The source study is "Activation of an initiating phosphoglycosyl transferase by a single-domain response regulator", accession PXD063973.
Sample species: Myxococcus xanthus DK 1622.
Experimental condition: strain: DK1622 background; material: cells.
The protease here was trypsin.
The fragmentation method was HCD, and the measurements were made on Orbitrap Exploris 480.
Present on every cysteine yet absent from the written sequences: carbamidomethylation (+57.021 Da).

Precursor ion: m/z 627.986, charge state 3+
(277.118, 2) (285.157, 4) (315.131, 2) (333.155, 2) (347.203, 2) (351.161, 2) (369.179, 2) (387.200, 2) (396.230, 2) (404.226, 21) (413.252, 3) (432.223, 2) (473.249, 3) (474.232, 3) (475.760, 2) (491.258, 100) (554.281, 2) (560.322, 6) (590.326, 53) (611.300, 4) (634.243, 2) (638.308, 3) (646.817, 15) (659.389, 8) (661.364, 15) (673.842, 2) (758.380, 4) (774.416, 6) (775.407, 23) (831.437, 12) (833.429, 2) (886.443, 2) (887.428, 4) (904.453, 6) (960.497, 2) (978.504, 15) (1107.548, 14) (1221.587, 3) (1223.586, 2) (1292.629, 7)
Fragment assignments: y3 +TAR = 347.203; y4 +G = 404.226; y5 +S = 491.258; y6 +V = 590.326; y7 +A = 661.364; y8 +N = 775.407; y9 +E = 904.453; b4 = 413.252; b5 +F = 560.322; b6 +V = 659.389; b7 +D = 774.416; b8 +G = 831.437; b9 +F = 978.504; b10 +E = 1107.548; b10²⁺ = 554.281; b11 +N = 1221.587; b11²⁺ = 611.300; b12 +A = 1292.629; b12²⁺ = 646.817; y4-NH3 = 387.200; y5-H2O = 473.249; y5-NH3 = 474.232; y8-NH3 = 758.380; y9-H2O = 886.443; y9-NH3 = 887.428; b9-H2O = 960.497; b12-NH3²⁺ = 638.308; int(FE) = 277.118; int(VGQ) = 285.157; int(ENA) = 315.131; int(GQF) = 333.155; int(VGQF) = 432.223
Proposed peptide: KVGQFVDGFENAVSGTAR
Confidence: very strong, 99%
Lower-ranked matches: none
Theoretical neutral mass: 1880.9381 Da
Matched intensity: 95%
Bonds covered: 12 of 17
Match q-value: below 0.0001
Source protein: DUF676 domain-containing protein (MXAN_2037, Q1DAQ6)
Residues: 46-63
Protein's organism: Myxococcus xanthus